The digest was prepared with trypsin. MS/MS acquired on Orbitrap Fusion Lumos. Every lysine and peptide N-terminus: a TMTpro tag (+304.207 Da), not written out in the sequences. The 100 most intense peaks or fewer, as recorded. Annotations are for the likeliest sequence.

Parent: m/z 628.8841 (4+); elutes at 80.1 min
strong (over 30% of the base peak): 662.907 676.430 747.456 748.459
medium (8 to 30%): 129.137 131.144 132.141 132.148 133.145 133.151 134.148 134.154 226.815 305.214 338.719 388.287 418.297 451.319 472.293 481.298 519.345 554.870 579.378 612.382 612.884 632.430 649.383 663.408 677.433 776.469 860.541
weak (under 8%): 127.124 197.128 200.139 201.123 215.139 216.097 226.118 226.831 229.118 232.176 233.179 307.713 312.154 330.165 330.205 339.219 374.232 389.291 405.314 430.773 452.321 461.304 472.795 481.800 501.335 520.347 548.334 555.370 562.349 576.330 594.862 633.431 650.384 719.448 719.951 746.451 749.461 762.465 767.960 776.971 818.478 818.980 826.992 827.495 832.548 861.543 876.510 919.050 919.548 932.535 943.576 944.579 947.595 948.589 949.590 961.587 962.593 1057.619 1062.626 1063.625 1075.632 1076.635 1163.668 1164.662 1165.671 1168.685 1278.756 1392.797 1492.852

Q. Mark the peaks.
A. {"451.319": "y1 +K", "579.378": "y2 +Q", "676.430": "y3 +P", "338.719": "y3^2", "554.870": "y4^2 +K", "612.382": "y5^2 +D", "662.907": "y6^2 +T", "719.448": "y7^2 +L", "776.469": "y8^2 +N", "826.992": "y9^2 +T", "418.297": "b1 +L", "519.345": "b2 +T", "632.430": "b3 +L", "747.456": "b4 +D", "860.541": "b5 +I", "961.587": "b6 +T", "1075.632": "b7 +N", "919.050": "b11^2", "562.349": "y2-NH3", "330.205": "y3-NH3^2", "767.960": "y8-NH3^2", "818.478": "y9-NH3^2", "932.535": "y11-NH3^2", "501.335": "b2-H2O", "943.576": "b6-H2O", "1057.619": "b7-H2O", "832.548": "a5", "197.128": "TL-H2O internal", "201.123": "LD-CO internal", "215.139": "TL internal", "216.097": "TN internal", "226.118": "PQ internal", "229.118": "LD internal", "312.154": "TLD-H2O internal", "330.165": "TLD internal", "548.334": "DK internal", "649.383": "TDK internal", "762.465": "LTDK internal", "305.214": "whole tag", "127.124": "reporter", "129.137": "reporter", "131.144": "reporter", "132.141": "reporter", "132.148": "reporter", "133.145": "reporter", "133.151": "reporter", "134.148": "reporter", "134.154": "reporter", "339.219": "y3^2 13C", "452.321": "y1 13C", "520.347": "b2 13C", "555.370": "y4^2 13C", "612.884": "y5^2 13C", "633.431": "b3 13C", "650.384": "TDK internal 13C", "663.408": "y6^2 13C", "677.433": "y3 13C", "719.951": "y7^2 13C", "748.459": "b4 13C", "749.461": "b4 13C2", "776.971": "y8^2 13C", "818.980": "y9-NH3^2 13C", "827.495": "y9^2 13C", "861.543": "b5 13C", "919.548": "b11^2 13C", "944.579": "b6-H2O 13C", "962.593": "b6 13C", "1076.635": "b7 13C"}

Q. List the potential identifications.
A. LTLDITNLTDKPQK (prob. 0.99)

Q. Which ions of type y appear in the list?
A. y1, y2, y3, y4, y5, y6, y7, y8 and y9.

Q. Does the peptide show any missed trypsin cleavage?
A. Zero.

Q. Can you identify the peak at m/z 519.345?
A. m/z 519.345 = b2; the first 2 residues (LT), charge 1+.

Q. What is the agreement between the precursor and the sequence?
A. Calc. m/z 628.8846, error -0.8 ppm.